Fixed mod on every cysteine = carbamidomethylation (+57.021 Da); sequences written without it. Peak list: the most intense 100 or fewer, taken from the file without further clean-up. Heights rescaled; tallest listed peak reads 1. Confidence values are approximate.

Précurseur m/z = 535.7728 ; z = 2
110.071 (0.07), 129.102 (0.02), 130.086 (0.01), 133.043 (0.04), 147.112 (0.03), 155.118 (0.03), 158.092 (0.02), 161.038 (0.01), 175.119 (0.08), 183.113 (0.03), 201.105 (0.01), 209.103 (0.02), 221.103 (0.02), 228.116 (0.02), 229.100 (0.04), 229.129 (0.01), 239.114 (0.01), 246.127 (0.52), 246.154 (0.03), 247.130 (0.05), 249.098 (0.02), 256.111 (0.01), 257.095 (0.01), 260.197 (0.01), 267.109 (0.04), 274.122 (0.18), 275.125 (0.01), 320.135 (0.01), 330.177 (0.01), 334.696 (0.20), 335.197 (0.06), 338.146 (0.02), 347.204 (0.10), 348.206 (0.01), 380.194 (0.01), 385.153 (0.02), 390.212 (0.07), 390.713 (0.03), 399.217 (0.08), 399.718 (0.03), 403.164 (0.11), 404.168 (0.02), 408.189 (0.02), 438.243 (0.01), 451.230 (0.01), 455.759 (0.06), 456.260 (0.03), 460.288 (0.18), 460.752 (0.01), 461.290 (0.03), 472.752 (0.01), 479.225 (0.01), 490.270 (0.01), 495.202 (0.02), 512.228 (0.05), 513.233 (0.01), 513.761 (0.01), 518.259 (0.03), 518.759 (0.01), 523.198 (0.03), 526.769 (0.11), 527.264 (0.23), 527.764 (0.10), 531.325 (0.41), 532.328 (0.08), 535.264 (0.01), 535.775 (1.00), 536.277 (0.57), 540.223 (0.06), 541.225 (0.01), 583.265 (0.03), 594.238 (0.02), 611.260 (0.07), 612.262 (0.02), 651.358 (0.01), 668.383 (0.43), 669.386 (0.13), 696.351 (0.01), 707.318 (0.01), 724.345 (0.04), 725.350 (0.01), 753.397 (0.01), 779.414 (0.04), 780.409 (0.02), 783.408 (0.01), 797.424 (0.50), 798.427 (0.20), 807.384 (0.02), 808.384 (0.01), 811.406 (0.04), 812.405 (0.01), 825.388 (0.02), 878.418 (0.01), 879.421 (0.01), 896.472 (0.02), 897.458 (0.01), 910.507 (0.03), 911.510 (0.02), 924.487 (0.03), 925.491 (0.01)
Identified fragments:
110.071  imm(H)
133.043  a(1)
158.092  y(1)-NH3
175.119  y(1)
209.103  internal-HA
229.129  y(2)-NH3
239.114  internal-EH-CO
246.127  a(2)
246.154  y(2)
247.130  a(2) iso1
249.098  internal-EH-H2O
256.111  b(2)-H2O
267.109  internal-EH
274.122  b(2)
275.125  b(2) iso1
320.135  internal-EHA-H2O
330.177  y(3)-NH3
334.696  y(6)^2
335.197  y(6)^2 iso1
338.146  internal-EHA
347.204  y(3)
348.206  y(3) iso1
380.194  internal-LEH
385.153  b(3)-H2O
390.212  y(7)-H2O^2
390.713  y(7)-H2O^2 iso1
399.217  y(7)^2
399.718  y(7)^2 iso1
403.164  b(3)
404.168  b(3) iso1
451.230  internal-LEHA
455.759  y(8)^2
456.260  y(8)^2 iso1
460.288  y(4)
461.290  y(4) iso1
512.228  a(4)
513.233  a(4) iso1
526.769  precursor-H2O^2
527.264  precursor-NH3^2
527.764  precursor-NH3^2 iso1
531.325  y(5)
532.328  y(5) iso1
535.775  precursor^2
536.277  precursor^2 iso1
540.223  b(4)
541.225  b(4) iso1
583.265  a(5)
611.260  b(5)
612.262  b(5) iso1
651.358  y(6)-NH3
668.383  y(6)
669.386  y(6) iso1
696.351  a(6)
724.345  b(6)
725.350  b(6) iso1
779.414  y(7)-H2O
797.424  y(7)
798.427  y(7) iso1
807.384  b(7)-H2O
808.384  b(7)-H2O iso1
825.388  b(7)
878.418  b(8)-H2O
879.421  b(8)-H2O iso1
910.507  y(8)
911.510  y(8) iso1
Sequences that fit: {"CLEHALTAR": "very high"}
Precursor error: -2.6 ppm; Explained intensity: 92%; Source protein: Retinol dehydrogenase 5 (RDH5, Q92781); Protein positions: 267-275; Neutral mass: 1069.531 Da; Stretches of unproven order: none

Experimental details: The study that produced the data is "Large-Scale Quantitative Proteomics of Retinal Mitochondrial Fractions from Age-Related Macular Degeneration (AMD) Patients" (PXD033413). Organism(s): Homo sapiens. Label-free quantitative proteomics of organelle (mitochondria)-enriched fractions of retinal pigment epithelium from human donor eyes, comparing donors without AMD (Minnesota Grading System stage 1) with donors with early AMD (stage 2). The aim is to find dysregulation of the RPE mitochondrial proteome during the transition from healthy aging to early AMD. Sample details: material: retinal pigment epithelium, organelle-enriched fraction; clinical group: no AMD (Minnesota Grading System stage 1). Proteins were digested with trypsin. Acquisition instrument: Orbitrap Fusion Lumos.